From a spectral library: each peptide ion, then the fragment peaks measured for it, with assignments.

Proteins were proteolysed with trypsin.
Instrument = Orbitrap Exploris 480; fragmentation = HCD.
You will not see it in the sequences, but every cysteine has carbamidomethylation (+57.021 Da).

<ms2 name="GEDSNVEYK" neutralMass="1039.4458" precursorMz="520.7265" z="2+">
<moz>110.070 113.070 124.038 129.101 130.049 130.086 136.075 141.065 142.049 147.112 157.060 159.075 166.061 170.044 175.069 175.118 186.123 187.070 201.122 202.081 203.065 209.139 214.117 220.107 227.065 237.133 244.165 265.118 284.086 292.165 299.098 301.150 302.097 310.174 317.107 343.160 365.192 371.160 386.208 388.182 416.174 421.205 430.193 439.216 449.224 457.240 468.138 489.239 503.225 527.207 528.195 538.284 545.217 613.319 614.327 635.301 652.327 728.370 735.344 739.357 803.406 804.402 836.366 854.384</moz>
<int>13 4 16 33 3 18 10 72 5 31 5 100 7 5 8 13 3 61 5 8 5 4 5 5 6 8 4 5 4 5 4 4 8 43 13 4 4 3 3 5 13 27 3 18 3 5 5 4 6 3 5 13 10 3 4 5 11 3 5 22 4 7 6 50</int>
<label>"" "" "" "y1-H2O" "" "y1-NH3" "imm(Y)" "" "" "y1" "" "a2" "" "" "internal-DS-CO" "" "internal-NV-CO" "b2" "" "internal-SN" "internal-DS" "" "internal-NV" "" "" "" "" "" "b3-H2O" "y2-H2O" "internal-DSN-H2O" "internal-SNV" "b3" "y2" "internal-DSN" "internal-NVE" "" "" "" "" "internal-DSNV" "y3-H2O" "internal-SNVE" "y3" "" "" "" "" "" "" "" "y4" "" "" "" "y5-NH3" "y5" "" "" "y6" "" "" "y7-H2O" "y7"</label>
</ms2>
Reliability: 0.99

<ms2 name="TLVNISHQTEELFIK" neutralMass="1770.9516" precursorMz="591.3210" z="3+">
<moz>110.070 120.080 129.102 130.085 142.122 143.116 147.112 185.164 187.143 200.138 214.117 215.138 225.097 228.133 233.163 242.185 260.195 261.160 314.209 327.201 340.149 353.155 407.264 470.210 519.742 520.344 523.295 533.284 551.296 572.802 607.807 616.314 649.385 655.340 656.344 672.859 673.359 679.350 712.283 721.370 729.875 735.367 770.904 778.428 779.413 825.381 879.475 909.439 939.423 972.443 989.527 990.520 1007.536 1038.469 1039.488 1052.499 1085.520 1144.586 1151.566 1153.566 1199.580 1200.561 1231.623 1298.631</moz>
<int>5 14 7 7 2 4 16 3 100 7 14 26 6 2 1 2 10 1 2 2 2 1 5 1 2 4 2 2 1 7 1 6 2 2 2 1 2 3 2 2 5 2 3 2 12 2 6 2 3 3 2 3 6 6 3 2 2 5 5 1 2 2 6 6</int>
<label>"imm(H)" "imm(F)" "y1-H2O" "y1-NH3" "" "" "y1" "" "a2" "internal-NI-CO" "internal-VN" "b2" "internal-SH" "internal-NI" "internal-LF-CO" "y2-H2O" "y2" "internal-LF" "b3" "internal-LVN" "" "internal-SHQ" "y3" "" "" "y4" "" "" "" "y9++" "y10-NH3++" "y10++" "y5" "" "" "y11++" "" "" "" "y12-NH3++" "y12++" "" "y13-NH3++" "y6" "y13++" "" "y7" "" "" "" "y8-H2O" "y8-NH3" "y8" "" "" "" "" "y9" "" "" "" "" "y10" ""</label>
</ms2>
Reliability: 0.99

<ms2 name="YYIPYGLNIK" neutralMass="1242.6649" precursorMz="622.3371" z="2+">
<moz>110.071 120.080 129.102 130.086 136.075 147.112 169.133 175.118 185.164 197.127 199.180 200.138 201.120 213.159 218.149 228.133 233.128 244.092 249.159 258.144 260.195 261.124 276.158 277.154 285.154 299.138 302.152 318.144 327.132 347.191 357.215 374.239 402.733 431.228 474.163 487.324 500.247 503.233 510.253 517.276 528.244 544.344 545.264 552.275 553.287 603.205 630.357 641.325 646.241 658.351 674.240 687.401 707.406 731.402 786.449 787.323 803.402 804.458 830.468 917.543 1029.535 1030.512 1031.478 1048.606</moz>
<int>2 15 8 3 68 8 8 10 12 4 4 3 3 4 2 4 5 3 4 2 2 4 2 3 5 100 2 8 46 6 3 10 13 5 2 3 3 2 2 2 11 15 12 2 2 9 6 3 2 13 12 2 11 4 3 3 3 66 4 10 3 3 2 3</int>
<label>"" "" "y1-H2O" "y1-NH3" "imm(Y)" "y1" "" "" "" "" "" "internal-LN-CO" "" "" "" "internal-LN" "internal-PY-CO" "" "internal-YI-CO" "" "y2" "internal-PY" "" "internal-YI" "internal-GLN" "a2" "" "internal-PYG" "b2" "" "y3-NH3" "y3" "y7++" "internal-IPYG" "" "y4" "" "" "" "" "" "y5" "" "" "" "" "" "" "" "internal-PYGLNI" "" "" "y6" "" "" "" "" "y7" "" "y8" "" "" "" ""</label>
</ms2>
Reliability: 0.99

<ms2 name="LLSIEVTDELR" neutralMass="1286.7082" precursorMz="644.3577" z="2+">
<moz>110.070 120.080 129.065 129.101 136.075 147.112 155.117 170.091 173.127 175.118 183.112 197.127 199.179 200.138 201.122 215.137 218.095 225.122 227.174 229.117 242.147 243.132 245.076 246.089 288.201 296.195 314.207 326.167 330.164 347.165 354.163 358.154 359.171 402.191 417.242 439.253 475.222 532.268 546.259 619.308 633.315 693.326 732.385 747.356 748.362 766.390 801.449 804.358 818.420 821.385 843.416 846.429 847.430 861.426 929.481 931.503 934.475 974.511 1043.544 1044.525 1061.542 1063.517 1174.598 1175.634</moz>
<int>10 12 4 10 6 6 4 7 28 29 7 20 66 6 18 12 6 16 36 4 9 9 6 6 9 21 14 5 8 12 19 4 7 5 12 5 12 7 26 10 29 45 38 9 11 5 5 11 5 38 10 4 5 66 6 8 5 19 5 7 100 5 7 4</int>
<label>"" "" "" "" "" "" "" "" "internal-LS-CO" "y1" "internal-LS-H2O" "" "a2" "" "internal-LS" "internal-IE-CO" "" "internal-IE-H2O" "b2" "internal-EV" "" "internal-IE" "internal-DE" "" "y2" "b3-H2O" "b3" "" "internal-SIE" "" "" "" "" "" "y3" "" "" "y4" "" "" "y5" "" "y6" "" "" "" "" "" "" "" "y7-H2O" "" "" "y7" "" "" "" "y8" "" "" "y9" "" "" ""</label>
</ms2>
Reliability: 0.99